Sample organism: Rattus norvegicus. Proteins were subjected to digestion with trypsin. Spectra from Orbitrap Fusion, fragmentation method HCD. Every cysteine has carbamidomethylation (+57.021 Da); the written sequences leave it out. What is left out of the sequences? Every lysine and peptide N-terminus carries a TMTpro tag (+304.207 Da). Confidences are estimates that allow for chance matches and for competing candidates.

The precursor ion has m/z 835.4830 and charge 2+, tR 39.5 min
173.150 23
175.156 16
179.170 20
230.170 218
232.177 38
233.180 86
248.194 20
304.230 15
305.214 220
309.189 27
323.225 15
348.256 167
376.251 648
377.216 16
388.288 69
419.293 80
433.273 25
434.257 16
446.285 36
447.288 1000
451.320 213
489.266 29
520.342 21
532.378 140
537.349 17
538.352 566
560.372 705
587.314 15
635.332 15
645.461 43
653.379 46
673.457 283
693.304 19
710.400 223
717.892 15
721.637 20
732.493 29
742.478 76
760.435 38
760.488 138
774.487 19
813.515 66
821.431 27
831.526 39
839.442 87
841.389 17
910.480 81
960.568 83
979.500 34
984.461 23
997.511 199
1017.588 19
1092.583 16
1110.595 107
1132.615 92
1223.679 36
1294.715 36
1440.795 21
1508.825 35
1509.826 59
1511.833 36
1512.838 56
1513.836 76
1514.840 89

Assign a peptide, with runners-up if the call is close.
AAIISAEGDSK
Match confidence: very high

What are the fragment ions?
305.214 intact tag | 348.256 a1 | 376.251 b1 | 419.293 a2 | 447.288 b2 | 451.320 y1 | 520.342 y2-H2O | 532.378 a3 | 538.352 y2 | 560.372 b3 | 645.461 a4 | 653.379 y3 | 673.457 b4 | 710.400 y4 | 732.493 a5 | 742.478 b5-H2O | 760.488 b5 | 813.515 b6-H2O | 821.431 y5-H2O | 831.526 b6 | 839.442 y5 | 910.480 y6 | 960.568 b7 | 979.500 y7-H2O | 997.511 y7 | 1017.588 b8 | 1092.583 y8-H2O | 1110.595 y8 | 1132.615 b9 | 1223.679 y9 | 1294.715 y10

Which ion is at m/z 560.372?
Ion: b3. m/z: 560.372. Corresponds to the first 3 residues (AAI), charge 1+.

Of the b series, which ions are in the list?
b1, b2, b3, b4, b5, b6, b7, b8 and b9.

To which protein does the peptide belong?
Prohibitin 1 (Phb1, P67779), residues 209 to 219 (not unique: other genes encoding it, 2).

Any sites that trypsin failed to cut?
None were missed.